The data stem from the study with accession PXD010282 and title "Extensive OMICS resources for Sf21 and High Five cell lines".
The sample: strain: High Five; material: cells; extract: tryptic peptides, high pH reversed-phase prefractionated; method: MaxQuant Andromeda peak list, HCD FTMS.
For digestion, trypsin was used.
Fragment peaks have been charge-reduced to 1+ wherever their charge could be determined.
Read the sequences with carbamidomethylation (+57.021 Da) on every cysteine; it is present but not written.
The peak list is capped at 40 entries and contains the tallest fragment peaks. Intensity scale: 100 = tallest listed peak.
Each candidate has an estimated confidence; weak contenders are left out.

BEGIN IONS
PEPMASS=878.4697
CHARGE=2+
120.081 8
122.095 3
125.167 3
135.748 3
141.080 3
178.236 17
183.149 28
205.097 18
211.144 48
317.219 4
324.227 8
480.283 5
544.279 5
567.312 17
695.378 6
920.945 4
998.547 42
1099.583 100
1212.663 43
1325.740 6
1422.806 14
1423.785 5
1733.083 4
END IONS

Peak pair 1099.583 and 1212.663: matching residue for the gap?
Peak-to-peak difference 113.080; matches leucine or isoleucine (L/I), residue mass 113.084.

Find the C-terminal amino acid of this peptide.
Lysine, i.e. K.

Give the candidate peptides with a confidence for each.
FGEPLITGFVQSYGLK
Estimated confidence: 99%
Also possible: none

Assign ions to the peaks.
- 120.081: F immonium
- 183.149: internal-PL-CO
- 205.097: b2
- 211.144: internal-PL
- 317.219: y3
- 324.227: internal-PLI
- 480.283: y4
- 544.279: b5
- 567.312: y5
- 695.378: y6
- 998.547: y9
- 1099.583: y10
- 1212.663: y11
- 1325.740: y12
- 1422.806: y13